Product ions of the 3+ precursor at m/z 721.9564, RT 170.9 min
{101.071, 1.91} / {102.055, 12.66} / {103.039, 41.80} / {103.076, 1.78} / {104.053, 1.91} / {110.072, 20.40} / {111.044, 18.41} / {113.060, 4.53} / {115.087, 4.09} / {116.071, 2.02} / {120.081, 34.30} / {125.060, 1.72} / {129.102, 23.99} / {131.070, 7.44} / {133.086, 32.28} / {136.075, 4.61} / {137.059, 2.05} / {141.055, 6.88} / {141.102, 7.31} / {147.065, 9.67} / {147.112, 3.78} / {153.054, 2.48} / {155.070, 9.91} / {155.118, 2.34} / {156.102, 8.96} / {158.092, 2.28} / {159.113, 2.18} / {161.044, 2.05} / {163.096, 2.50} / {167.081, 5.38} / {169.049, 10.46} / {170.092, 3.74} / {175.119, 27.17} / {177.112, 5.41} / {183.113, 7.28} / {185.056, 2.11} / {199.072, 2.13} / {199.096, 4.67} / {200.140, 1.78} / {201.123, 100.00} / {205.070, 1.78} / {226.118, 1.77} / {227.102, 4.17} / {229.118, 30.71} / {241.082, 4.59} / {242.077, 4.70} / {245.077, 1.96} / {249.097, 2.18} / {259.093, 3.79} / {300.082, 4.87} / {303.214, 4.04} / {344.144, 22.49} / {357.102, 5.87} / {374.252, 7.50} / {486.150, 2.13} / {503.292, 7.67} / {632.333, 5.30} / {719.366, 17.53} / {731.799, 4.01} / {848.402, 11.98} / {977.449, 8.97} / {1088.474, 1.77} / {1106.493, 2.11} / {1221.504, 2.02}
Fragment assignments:
| m/z | ion |
|---|---|
| 175.119 | y1 +R |
| 303.214 | y2 +K |
| 374.252 | y3 +A |
| 503.292 | y4 +E |
| 632.333 | y5 +E |
| 719.366 | y6 +S |
| 848.402 | y7 +E |
| 977.449 | y8 +E |
| 1106.493 | y9 +E |
| 1221.504 | y10 +D |
| 229.118 | b2 +DI |
| 344.144 | b3 +D |
| 158.092 | y1-NH3 |
| 1088.474 | y9-H2O |
| 731.799 | y13-H3PO4++ |
| 201.123 | a2 |
| 200.140 | int. AK |
| 241.082 | int. EE-H2O |
| 245.077 | int. DE |
| 259.093 | int. EE |
| 102.055 | E immonium |
| 120.081 | F immonium |
Possible peptides:
1. DIDLFGS[+79.9663]DDEEESEEAKR: 99%
PTMs: phosphorylation on S7
Theoretical neutral mass: 2162.8529 Da
Precursor mass error: -2.5 ppm
From protein: Elongation factor 1-beta (EEF1B2, P24534)
Neutral mass: 2162.847 Da
Order taken from the database: D1-I2, L4-D8

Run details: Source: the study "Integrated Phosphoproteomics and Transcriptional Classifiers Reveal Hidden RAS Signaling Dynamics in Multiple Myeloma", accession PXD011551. This one is from Homo sapiens. Sample conditions: health: multiple myeloma; strain: MM.1S; extract: phosphopeptide enrichment (Fe3+-IMAC). Protease used: trypsin. Instrument and fragmentation method: Q Exactive Plus, HCD.